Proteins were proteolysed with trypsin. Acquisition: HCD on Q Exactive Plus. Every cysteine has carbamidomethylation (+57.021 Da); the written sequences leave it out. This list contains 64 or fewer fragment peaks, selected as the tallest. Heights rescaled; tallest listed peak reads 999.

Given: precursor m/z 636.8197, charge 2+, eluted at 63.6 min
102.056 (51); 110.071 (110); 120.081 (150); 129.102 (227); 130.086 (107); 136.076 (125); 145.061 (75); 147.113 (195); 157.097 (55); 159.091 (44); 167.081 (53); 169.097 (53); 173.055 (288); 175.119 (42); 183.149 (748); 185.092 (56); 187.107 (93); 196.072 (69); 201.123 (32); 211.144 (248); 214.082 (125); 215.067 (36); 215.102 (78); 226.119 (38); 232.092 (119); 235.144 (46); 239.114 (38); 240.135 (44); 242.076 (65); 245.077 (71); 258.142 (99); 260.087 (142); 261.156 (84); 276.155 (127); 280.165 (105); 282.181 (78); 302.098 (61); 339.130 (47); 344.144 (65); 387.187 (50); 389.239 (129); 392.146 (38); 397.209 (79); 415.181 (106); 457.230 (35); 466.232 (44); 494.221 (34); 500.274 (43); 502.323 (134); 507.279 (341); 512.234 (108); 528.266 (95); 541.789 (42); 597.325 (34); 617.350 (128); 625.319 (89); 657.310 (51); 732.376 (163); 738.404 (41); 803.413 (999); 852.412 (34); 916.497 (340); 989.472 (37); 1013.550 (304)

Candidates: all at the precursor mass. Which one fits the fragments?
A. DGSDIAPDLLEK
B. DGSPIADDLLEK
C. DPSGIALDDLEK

DGSPIADDLLEK, labeled B. b and y ion matches: 9 for A, 12 for B and 6 for C.

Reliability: 0.99
Marked peaks: 147.113 = y1; 276.155 = y2; 389.239 = y3; 502.323 = y4; 617.350 = y5; 732.376 = y6; 803.413 = y7; 916.497 = y8; 1013.550 = y9; 507.279 = y9++; 173.055 = b2; 260.087 = b3; 129.102 = y1-H2O; 130.086 = y1-NH3; 258.142 = y2-H2O; 541.789 = y10-H2O++; 242.076 = b3-H2O; 339.130 = b4-H2O; 145.061 = a2; 232.092 = a3; 157.097 = int SP-CO; 167.081 = int SP-H2O; 183.149 = int PI-CO; 185.092 = int SP; 211.144 = int PI; 282.181 = int PIA; 302.098 = int ADD; 344.144 = int DDL; 397.209 = int PIAD; 415.181 = int IADD; 457.230 = int DDLL; 512.234 = int PIADD; 625.319 = int PIADDL; 102.056 = immonium E